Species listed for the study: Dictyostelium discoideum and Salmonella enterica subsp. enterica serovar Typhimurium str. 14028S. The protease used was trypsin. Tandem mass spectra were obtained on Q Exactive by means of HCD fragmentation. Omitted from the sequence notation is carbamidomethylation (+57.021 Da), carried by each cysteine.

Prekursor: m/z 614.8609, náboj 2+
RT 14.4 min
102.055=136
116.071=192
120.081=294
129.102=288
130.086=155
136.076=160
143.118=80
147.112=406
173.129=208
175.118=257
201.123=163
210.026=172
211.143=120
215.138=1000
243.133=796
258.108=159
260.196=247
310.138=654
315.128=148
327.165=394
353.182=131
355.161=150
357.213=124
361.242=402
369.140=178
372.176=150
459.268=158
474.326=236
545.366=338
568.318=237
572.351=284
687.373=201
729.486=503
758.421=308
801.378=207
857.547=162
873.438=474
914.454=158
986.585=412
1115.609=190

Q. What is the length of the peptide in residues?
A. 11 residues long.

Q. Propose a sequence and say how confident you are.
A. IEEQLAAITLK, probability 99%

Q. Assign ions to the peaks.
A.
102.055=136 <imm E>
116.071=192 <?>
120.081=294 <?>
129.102=288 <y1-H2O>
130.086=155 <y1-NH3>
136.076=160 <?>
143.118=80 <?>
147.112=406 <y1>
173.129=208 <?>
175.118=257 <?>
201.123=163 <?>
210.026=172 <?>
211.143=120 <?>
215.138=1000 <a2>
243.133=796 <b2>
258.108=159 <int. EQ>
260.196=247 <y2>
310.138=654 <?>
315.128=148 <?>
327.165=394 <?>
353.182=131 <?>
355.161=150 <?>
357.213=124 <int. AAIT>
361.242=402 <y3>
369.140=178 <?>
372.176=150 <b3>
459.268=158 <?>
474.326=236 <y4>
545.366=338 <y5>
568.318=237 <?>
572.351=284 <?>
687.373=201 <?>
729.486=503 <y7>
758.421=308 <?>
801.378=207 <?>
857.547=162 <y8>
873.438=474 <?>
914.454=158 <?>
986.585=412 <y9>
1115.609=190 <?>

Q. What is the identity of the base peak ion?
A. That peak, m/z 215.138, is a2: the first 2 residues (IE), charge 1+, minus CO.